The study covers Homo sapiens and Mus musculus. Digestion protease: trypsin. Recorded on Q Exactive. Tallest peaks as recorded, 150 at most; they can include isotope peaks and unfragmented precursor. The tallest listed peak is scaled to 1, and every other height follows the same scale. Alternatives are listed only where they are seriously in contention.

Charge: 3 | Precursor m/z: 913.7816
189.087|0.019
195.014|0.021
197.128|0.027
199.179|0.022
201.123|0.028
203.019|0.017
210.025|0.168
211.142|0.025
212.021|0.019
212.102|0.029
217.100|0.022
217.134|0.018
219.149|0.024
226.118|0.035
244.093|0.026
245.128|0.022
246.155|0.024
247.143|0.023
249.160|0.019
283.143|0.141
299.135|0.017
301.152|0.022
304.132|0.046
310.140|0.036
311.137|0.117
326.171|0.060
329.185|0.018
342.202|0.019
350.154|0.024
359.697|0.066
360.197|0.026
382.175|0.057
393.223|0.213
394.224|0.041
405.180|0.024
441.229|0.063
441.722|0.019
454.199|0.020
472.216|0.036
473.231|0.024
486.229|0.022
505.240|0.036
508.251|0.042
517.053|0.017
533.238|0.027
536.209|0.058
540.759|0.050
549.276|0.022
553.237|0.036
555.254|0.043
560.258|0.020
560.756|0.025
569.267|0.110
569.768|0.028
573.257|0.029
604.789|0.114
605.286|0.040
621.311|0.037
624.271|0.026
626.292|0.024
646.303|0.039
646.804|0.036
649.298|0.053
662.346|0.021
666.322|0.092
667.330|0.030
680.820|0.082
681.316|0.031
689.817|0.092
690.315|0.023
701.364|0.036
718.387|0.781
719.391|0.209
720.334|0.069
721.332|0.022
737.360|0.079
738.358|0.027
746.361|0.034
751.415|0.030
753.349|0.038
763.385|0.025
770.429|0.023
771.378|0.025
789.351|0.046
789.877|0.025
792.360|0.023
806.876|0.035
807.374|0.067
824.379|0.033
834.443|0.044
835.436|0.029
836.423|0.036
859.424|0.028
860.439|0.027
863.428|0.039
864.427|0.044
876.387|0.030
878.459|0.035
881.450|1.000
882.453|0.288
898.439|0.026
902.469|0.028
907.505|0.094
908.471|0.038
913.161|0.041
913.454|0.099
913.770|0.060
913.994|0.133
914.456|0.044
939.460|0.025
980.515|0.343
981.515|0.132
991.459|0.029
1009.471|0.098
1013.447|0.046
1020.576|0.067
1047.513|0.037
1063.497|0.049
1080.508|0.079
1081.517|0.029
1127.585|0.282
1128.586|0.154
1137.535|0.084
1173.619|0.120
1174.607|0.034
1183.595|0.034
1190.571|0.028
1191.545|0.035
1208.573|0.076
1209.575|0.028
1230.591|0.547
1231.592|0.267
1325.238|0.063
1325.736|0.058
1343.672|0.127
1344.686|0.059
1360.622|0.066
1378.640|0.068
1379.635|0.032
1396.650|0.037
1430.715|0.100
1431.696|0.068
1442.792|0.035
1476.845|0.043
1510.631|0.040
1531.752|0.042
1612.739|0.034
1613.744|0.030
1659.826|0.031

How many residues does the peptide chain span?
Length: 27 residues.

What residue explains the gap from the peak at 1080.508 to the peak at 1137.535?
A gap of 57.027 fits glycine (G), residue mass 57.021.

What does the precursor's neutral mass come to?
The value is 2738.323 Da, the product of (m/z − 1.00728) and 3.

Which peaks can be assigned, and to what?
246.155 = y2 +AR, 393.223 = y3 +F, 508.251 = y4 +D, 718.387 = y6 +PL, 359.697 = y6(2+), 881.450 = y7 +Y, 441.229 = y7(2+), 980.515 = y8 +V, 1127.585 = y9 +F, 1230.591 = y10 +C, 1343.672 = y11 +L, 1430.715 = y12 +S, 1531.752 = y13 +T, 1659.826 = y15 +GA, 859.424 = y26(3+), 311.137 = b2 +YF, 382.175 = b3 +A, 553.237 = b5 +GN, 666.322 = b6 +L, 737.360 = b7 +A, 1009.471 = b11, 1080.508 = b12 +A, 1137.535 = b13 +G, 1208.573 = b14 +A, 1396.650 = b16 +TS, 1612.739 = b18 +LC, 701.364 = y6-NH3, 863.428 = y7-H2O, 864.427 = y7-NH3, 536.209 = b5-NH3, 649.298 = b6-NH3, 720.334 = b7-NH3, 807.374 = b8-NH3, 991.459 = b11-H2O, 1190.571 = b14-H2O, 1191.545 = b14-NH3, 1378.640 = b16-H2O, 283.143 = a2, 913.770 = prec(3+), 189.087 = int TS, 201.123 = int SL, 211.142 = int PL, 217.100 = int LC, 219.149 = int FV-CO, 247.143 = int FV, 301.152 = int AGAT, 304.132 = int SLC, 326.171 = int PLD, 350.154 = int CFV, 405.180 = int TSLC, 360.197 = y6(2+)+i, 394.224 = y3+i, 667.330 = b6+i, 719.391 = y6+i, 721.332 = b7-NH3+i, 738.358 = b7+i, 882.453 = y7+i, 981.515 = y8+i, 1081.517 = b12+i, 1128.586 = y9+i, 1209.575 = b14+i, 1231.592 = y10+i, 1344.686 = y11+i, 1379.635 = b16-H2O+i, 1613.744 = b18+i

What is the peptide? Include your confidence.
YFAGNLASGGAAGATSLCFVYPLDFAR (99%)